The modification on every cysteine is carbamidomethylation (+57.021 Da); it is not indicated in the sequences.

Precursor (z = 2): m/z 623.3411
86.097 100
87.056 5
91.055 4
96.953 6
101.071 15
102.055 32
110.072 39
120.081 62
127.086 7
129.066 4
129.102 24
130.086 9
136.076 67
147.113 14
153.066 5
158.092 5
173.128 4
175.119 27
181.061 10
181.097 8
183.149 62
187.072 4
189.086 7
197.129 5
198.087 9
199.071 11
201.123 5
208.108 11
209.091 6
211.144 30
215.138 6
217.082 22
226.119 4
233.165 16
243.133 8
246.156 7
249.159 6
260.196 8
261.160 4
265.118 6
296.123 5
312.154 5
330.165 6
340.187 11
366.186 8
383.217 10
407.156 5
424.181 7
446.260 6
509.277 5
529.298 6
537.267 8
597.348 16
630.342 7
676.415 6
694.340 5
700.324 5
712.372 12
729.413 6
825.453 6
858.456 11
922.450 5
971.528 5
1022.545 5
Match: LPIEVTM[+15.9949]GELK
Chance of being right: 99%
Modified residues: oxidation on M7
Theoretical neutral mass: 1244.6686 Da
Explained intensity: 41%
Backbone bonds with an ion: 6 of 10
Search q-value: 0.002
Residues the ladder does not order: L1-P2, E4-V5, T6-M7, G8-E9
Ions assigned: 147.113 (y_1), 260.196 (y_2), 446.260 (y_4), 694.340 (y_6), 922.450 (y_8), 211.144 (b_2), 129.102 (y_1-18), 130.086 (y_1-17), 529.298 (y_5-64), 630.342 (y_6-64), 729.413 (y_7-64), 858.456 (y_8-64), 183.149 (a_2), 312.154 (internal EVT-18), 330.165 (internal EVT), 340.187 (internal PIE), 86.097 (Imm-L/I), 102.055 (Imm-E)

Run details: The enzyme used for digestion was trypsin. Frag. method: HCD.